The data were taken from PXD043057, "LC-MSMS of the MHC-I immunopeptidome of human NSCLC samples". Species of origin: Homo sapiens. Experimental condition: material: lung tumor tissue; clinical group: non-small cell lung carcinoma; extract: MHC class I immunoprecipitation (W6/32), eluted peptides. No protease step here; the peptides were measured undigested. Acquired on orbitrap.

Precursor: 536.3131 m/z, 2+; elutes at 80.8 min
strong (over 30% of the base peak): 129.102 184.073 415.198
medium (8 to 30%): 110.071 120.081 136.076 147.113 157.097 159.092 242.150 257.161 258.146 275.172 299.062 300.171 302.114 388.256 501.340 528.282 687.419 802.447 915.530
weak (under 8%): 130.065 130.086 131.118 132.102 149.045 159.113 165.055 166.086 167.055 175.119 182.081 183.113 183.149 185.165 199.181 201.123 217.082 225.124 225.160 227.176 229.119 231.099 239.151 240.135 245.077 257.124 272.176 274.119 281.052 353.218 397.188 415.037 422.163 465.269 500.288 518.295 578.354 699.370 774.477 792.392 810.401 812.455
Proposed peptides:
1. GVLDWLIQK (0.99)
Mods: none
Chemical formula: C51H82N12O13
Explained intensity: 67%
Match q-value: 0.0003
Source protein: Inhibitor of Bruton tyrosine kinase (IBTK, Q9P2D0)
Residues: 66-74
Taxon: Homo sapiens
Precursor neutral mass: 1070.612 Da
Ion assignments:
a2 129.102
y1-17 130.086
y1 147.113
b2 157.097
imm(W) 159.092
LI-28 internal 199.181
LD-28 internal 201.123
LI internal 227.176
LD internal 229.119
IQ internal 242.150
y2-18 257.161
y2-17 258.146
WL-28 internal 272.176
DW-28 internal 274.119
y2 275.172
WL internal 300.171
DW internal 302.114
y3 388.256
LDW internal 415.198
y4 501.340
LDWL internal 528.282
y5 687.419
y6 802.447
y7 915.530